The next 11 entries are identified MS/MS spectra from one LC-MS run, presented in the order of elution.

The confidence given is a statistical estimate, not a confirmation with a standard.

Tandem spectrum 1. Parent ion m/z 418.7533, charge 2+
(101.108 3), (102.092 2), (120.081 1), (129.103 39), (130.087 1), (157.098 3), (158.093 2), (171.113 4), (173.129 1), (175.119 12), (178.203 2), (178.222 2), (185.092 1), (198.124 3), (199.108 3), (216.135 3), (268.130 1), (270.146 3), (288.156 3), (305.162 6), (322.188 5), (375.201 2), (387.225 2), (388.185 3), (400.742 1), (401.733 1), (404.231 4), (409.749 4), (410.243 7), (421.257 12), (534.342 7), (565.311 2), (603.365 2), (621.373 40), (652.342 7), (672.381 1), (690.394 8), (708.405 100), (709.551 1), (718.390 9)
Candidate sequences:
1) KSSIVFR (confident)
Protein's organism: Macaca mulatta; Precursor neutral mass: 835.492 Da
Ion assignments: a1 101.108 | imm F 120.081 | y1-NH3 158.093 | y1 175.119 | b2-H2O 198.124 | b2-NH3 199.108 | b2 216.135 | int. SSI-H2O 270.146 | int. SSI 288.156 | y2-NH3 305.162 | y2 322.188 | int. SSIV 387.225 | y3-NH3 404.231 | precursor-H2O^2 409.749 | precursor-NH3^2 410.243 | y3 421.257 | y4 534.342 | y5-H2O 603.365 | y5 621.373 | y6-H2O 690.394 | y6 708.405

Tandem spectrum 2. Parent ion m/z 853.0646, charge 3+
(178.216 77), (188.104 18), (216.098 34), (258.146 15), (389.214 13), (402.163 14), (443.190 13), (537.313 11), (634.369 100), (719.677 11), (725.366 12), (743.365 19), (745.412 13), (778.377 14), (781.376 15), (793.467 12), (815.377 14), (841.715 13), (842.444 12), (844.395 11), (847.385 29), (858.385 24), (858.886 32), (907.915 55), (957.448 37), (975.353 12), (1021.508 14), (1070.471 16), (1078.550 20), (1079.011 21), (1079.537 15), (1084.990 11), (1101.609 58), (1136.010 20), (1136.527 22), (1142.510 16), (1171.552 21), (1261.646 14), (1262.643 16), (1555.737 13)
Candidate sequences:
1) NTADNKVVC[+57.0215]SC[+57.0215]TEGYRLAENQK (probable)
Protein's organism: Macaca mulatta; Precursor neutral mass: 2556.172 Da
Ion assignments: a2 188.104 | b2 216.098 | y2-NH3 258.146 | y3 389.214 | b4 402.163 | b7-H2O 725.366 | b7 743.365 | y13^2 778.377 | b8 842.444 | precursor-NH3^3 847.385 | y14^2 858.385 | y14^2 M+1 858.886 | y15^2 907.915 | y16^2 957.448 | y17^2 1021.508 | y9 1078.550 | b19^2 1084.990 | y19^2 1136.010 | y20^2 1171.552 | y13 1555.737
Looks chimeric with: AAGNEC[+57.0215]PELQPPVHGK, 2+, precursor 852.41. Ions: b5 443.190 | y5 537.313 | y6 634.369 | y10 1101.609 | y11 1261.646

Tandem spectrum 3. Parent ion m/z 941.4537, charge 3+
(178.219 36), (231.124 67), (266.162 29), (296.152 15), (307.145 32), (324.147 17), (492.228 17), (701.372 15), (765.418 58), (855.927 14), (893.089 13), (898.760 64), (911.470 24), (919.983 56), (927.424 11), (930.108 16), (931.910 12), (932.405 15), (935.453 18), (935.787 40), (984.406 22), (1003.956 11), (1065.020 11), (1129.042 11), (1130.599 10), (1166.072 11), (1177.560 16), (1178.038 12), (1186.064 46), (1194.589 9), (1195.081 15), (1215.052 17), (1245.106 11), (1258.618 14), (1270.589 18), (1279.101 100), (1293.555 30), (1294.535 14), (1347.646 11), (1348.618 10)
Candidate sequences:
1) KHWNEC[+57.0215]EPPDSRRPSEIVIGQC[+57.0215]K (probable)
Precursor neutral mass: 2821.339 Da
Ion assignments: b2 266.162 | int. HW-CO 296.152 | y2 307.145 | int. HW 324.147 | y4 492.228 | y13^2 765.418 | y22^3 898.760 | y16-NH3^2 911.470 | y16^2 919.983 | precursor-H2O^3 935.453 | precursor-NH3^3 935.787 | b7 984.406 | y19^2 1129.042 | y10 1130.599 | b19^2 1166.072 | y20-NH3^2 1177.560 | y20^2 1186.064 | b20^2 1194.589 | b20^2 M+1 1195.081 | b21^2 1258.618 | y21-NH3^2 1270.589 | y21^2 1279.101 | b10 1293.555 | y22^2 1347.646

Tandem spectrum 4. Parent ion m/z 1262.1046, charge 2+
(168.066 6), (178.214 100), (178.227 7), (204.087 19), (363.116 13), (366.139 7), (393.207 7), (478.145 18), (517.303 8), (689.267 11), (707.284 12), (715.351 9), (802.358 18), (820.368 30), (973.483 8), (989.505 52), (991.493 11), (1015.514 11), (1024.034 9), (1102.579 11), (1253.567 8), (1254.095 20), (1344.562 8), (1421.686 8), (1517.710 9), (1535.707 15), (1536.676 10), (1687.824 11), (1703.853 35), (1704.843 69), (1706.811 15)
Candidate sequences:
1) C[+57.0215]MADKTLPEC[+57.0215]SKLPNNFLQEK (probable)
Precursor neutral mass: 2522.195 Da
Ion assignments: b3 363.116 | b4 478.145 | y4 517.303 | b6-H2O 689.267 | b6 707.284 | b7-H2O 802.358 | b7 820.368 | y8 989.505 | y9 1102.579 | precursor-NH3^2 1253.567 | y14 1703.853 | y14 M+1 1704.843

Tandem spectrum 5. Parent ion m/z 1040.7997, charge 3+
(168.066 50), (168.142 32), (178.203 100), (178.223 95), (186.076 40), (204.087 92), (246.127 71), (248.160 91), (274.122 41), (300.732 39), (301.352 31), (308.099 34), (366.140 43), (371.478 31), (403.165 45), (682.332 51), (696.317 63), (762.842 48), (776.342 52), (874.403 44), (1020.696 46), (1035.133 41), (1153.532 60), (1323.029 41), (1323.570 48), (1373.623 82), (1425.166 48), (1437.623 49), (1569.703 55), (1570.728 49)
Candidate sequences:
1) C[+57.0215]LEVEGHRLC[+57.0215]HC[+57.0215]PVGYTGPFC[+57.0215]DLDTK (probable)
Precursor neutral mass: 3119.377 Da
Ion assignments: a2 246.127 | y2 248.160 | b2 274.122 | b3 403.165 | b11^2 696.317 | b12^2 776.342 | b14^2 874.403 | precursor-NH3^3 1035.133 | y10 1153.532 | y12 1373.623 | y14 1569.703

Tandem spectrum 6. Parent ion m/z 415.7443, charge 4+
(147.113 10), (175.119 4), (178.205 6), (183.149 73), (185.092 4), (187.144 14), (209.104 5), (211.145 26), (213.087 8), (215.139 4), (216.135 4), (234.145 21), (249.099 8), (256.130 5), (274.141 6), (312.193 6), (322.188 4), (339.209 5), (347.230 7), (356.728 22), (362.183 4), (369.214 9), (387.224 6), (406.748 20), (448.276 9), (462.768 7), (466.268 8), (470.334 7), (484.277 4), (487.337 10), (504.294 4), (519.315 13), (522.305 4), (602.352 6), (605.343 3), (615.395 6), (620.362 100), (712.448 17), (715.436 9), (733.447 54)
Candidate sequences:
1) TLAHLSLPDPQALKR (confident)
Precursor neutral mass: 1658.948 Da
Ion assignments: y1 175.119 | a2 187.144 | b2 215.139 | y6^2 356.728 | y8^2 462.768 | y4 487.337 | y9^2 519.315 | b6-H2O 605.343 | y5 615.395 | y6 712.448

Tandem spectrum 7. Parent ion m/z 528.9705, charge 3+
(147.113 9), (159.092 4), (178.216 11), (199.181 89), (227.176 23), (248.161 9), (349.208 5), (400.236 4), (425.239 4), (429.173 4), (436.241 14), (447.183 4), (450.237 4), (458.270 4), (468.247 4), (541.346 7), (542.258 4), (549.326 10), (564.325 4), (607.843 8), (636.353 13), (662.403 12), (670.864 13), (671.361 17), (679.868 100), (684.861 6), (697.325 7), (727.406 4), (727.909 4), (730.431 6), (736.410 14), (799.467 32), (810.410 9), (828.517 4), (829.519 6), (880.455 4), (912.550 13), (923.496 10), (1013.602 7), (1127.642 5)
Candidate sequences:
1) LLGSSNLPALASQSVK (probable)
Protein's organism: Macaca mulatta; Precursor neutral mass: 1583.890 Da
Ion assignments: y1 147.113 | a2 199.181 | b2 227.176 | y11^2 564.325 | y12^2 607.843 | y14-H2O^2 670.864 | y14-NH3^2 671.361 | y14^2 679.868 | y15-H2O^2 727.406 | y15-H2O^2 M+1 727.909 | y15^2 736.410 | y10 1013.602 | y11 1127.642

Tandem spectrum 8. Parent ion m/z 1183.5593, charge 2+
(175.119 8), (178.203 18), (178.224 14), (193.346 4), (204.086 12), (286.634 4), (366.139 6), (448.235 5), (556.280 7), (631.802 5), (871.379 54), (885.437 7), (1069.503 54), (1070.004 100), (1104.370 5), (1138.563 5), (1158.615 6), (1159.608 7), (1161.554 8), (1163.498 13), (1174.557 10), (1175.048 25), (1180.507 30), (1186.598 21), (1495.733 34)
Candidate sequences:
1) LDGNRISETSLPPDMYEC[+57.0215]LR (probable)
Protein's organism: Macaca mulatta; Precursor neutral mass: 2365.104 Da
Ion assignments: y1 175.119 | y3 448.235 | b5 556.280 | y6 871.379 | b8 885.437 | y18^2 1069.503 | y18^2 M+1 1070.004 | y9-NH3 1163.498 | precursor-H2O^2 1174.557 | precursor-NH3^2 1175.048 | y9 1180.507 | b11 1186.598 | b14 1495.733

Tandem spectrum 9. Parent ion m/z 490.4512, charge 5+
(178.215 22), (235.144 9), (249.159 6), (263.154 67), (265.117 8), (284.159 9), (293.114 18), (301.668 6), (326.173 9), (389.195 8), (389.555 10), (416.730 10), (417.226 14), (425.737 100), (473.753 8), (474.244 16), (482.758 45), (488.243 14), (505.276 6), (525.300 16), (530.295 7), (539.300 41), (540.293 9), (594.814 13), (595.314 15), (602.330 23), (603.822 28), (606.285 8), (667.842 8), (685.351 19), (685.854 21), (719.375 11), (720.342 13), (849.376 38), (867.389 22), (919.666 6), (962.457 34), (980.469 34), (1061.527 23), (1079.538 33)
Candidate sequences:
1) EGAIHTEELVYELNPLDHRGR (probable)
Precursor neutral mass: 2447.220 Da
Ion assignments: y4^2 263.154 | int. YE-CO 265.117 | y7^3 284.159 | int. YE 293.114 | int. PLD 326.173 | y7-H2O^2 416.730 | y7-NH3^2 417.226 | y7^2 425.737 | y8-H2O^2 473.753 | y8-NH3^2 474.244 | y8^2 482.758 | y4 525.300 | y9-H2O^2 530.295 | y9^2 539.300 | y10-H2O^2 594.814 | y10-H2O^2 M+1 595.314 | y10^2 603.822 | y11^2 685.351 | y11^2 M+1 685.854 | b8-H2O 849.376 | b8 867.389 | b9 980.469 | b10-H2O 1061.527 | b10 1079.538

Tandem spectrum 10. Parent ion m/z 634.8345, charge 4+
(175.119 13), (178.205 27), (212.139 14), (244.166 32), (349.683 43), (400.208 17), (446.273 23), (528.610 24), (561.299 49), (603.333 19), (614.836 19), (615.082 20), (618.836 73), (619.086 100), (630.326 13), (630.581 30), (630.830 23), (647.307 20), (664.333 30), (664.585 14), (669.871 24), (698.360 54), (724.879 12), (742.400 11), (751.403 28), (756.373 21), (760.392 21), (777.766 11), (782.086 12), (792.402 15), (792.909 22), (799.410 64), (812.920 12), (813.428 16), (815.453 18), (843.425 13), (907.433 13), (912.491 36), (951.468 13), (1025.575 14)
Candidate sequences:
1) KM[+15.9949]LEEIM[+15.9949]KYEALILTHDASIR (confident)
Precursor neutral mass: 2535.309 Da
Ion assignments: y1 175.119 | b2-CH4SO 212.139 | y6^2 349.683 | y7^2 400.208 | y4 446.273 | y5 561.299 | precursor-CH4SO^4 618.836 | precursor-CH4SO^4 M+1 619.086 | precursor-H2O^4 630.326 | precursor-NH3^4 630.581 | precursor-NH3^4 M+1 630.830 | b5 647.307 | y12^2 669.871 | y6 698.360 | y13-H2O^2 742.400 | y13^2 751.403 | b12^2 756.373 | b6 760.392 | y7 799.410 | b13^2 812.920 | b13^2 M+1 813.428 | y14^2 815.453 | b7-CH4SO 843.425 | b7 907.433 | y8 912.491 | y9 1025.575

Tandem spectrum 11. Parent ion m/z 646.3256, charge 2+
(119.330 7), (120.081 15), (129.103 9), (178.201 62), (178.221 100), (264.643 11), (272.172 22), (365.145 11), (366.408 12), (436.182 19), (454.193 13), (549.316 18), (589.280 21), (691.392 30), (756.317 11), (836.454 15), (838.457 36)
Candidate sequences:
1) [-17.0265]-QPSSAFAAFLNR (probable)
Precursor neutral mass: 1290.637 Da
Ion assignments: imm F 120.081 | b4-H2O 365.145 | b5-H2O 436.182 | b5 454.193 | y4 549.316 | y6 691.392 | y7 838.457

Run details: This sample is of Macaca mulatta origin. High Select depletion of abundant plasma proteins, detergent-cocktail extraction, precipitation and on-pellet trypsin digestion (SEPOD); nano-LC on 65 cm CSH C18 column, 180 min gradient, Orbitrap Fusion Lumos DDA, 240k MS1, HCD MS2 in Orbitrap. Sample details: material: depleted plasma; health: cortical injury of primary motor cortex; time: 14 days after injury (before second infusion). The sample was digested using trypsin. Setup: Orbitrap Fusion Lumos, HCD.